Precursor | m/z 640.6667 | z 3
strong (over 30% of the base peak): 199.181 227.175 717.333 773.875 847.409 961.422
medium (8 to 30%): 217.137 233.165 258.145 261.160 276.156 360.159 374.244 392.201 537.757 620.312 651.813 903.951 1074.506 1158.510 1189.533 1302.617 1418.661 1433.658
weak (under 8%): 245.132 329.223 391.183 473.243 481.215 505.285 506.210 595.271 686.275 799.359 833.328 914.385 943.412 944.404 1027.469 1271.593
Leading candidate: ILFLMLDIPSRDDDEK (confidence 0.99)
Modified residues: none
Formula: C85H138N20O28S
Calculated monoisotopic mass: 1918.9710 Da
Mass error: +3.8 ppm
Intensity explained: 92%
From protein: DNA replication licensing factor MCM7 (MCM7, P38132)
Protein positions: 596-611
Organism: Saccharomyces cerevisiae
Termini: one end was not made by the enzyme
Stretches of unproven order: P9-D12, E15-K16
Marked peaks:
847.41,y14++
961.42,y8+
199.18,a2+
717.33,y12++
773.88,y13++
227.18,b2+
1189.53,y10+
261.16,internal-LF
233.17,internal-LF-CO
651.81,y11++
1074.51,y9+
374.24,b3+
276.16,y2+
537.76,y9++
903.95,y15++
1302.62,y11+
360.16,internal-MLD
258.15,y2-H2O+
1433.66,y12+
217.14,internal-LM-CO
392.20,internal-FLM
595.27,y10++
481.22,y8++
473.24,internal-LMLD
943.41,y8-H2O+
245.13,internal-LM
686.28,internal-PSRDDD
391.18,y3+
505.29,internal-LFLM
944.40,y8-NH3+
506.21,y4+

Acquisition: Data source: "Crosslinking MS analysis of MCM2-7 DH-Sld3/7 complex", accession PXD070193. Organism(s): Saccharomyces cerevisiae. Crosslinking mass spectrometry was used to check the 3D organisation of the phosphorylated MCM2-7 double hexamer bound to Sld3-Sld7, especially the flexible Sld3/7 regions, in support of cryo-EM models. A single BS3-crosslinked preparation was digested and fractionated by size exclusion chromatography, and each fraction was analysed by LC-MS/MS, with some fractions injected twice. Experimental condition: run type: fraction series; material: purified MCM2-7 double hexamer-Sld3/Sld7 protein complex; treatment: BS3 crosslinking; dose: 5 mM BS3; extract: tryptic peptides, size exclusion enriched crosslinked peptides; fraction: SEC fraction 8. The peptides result from digestion with trypsin. The mass spectrometer used for acquisition was Orbitrap Fusion Lumos.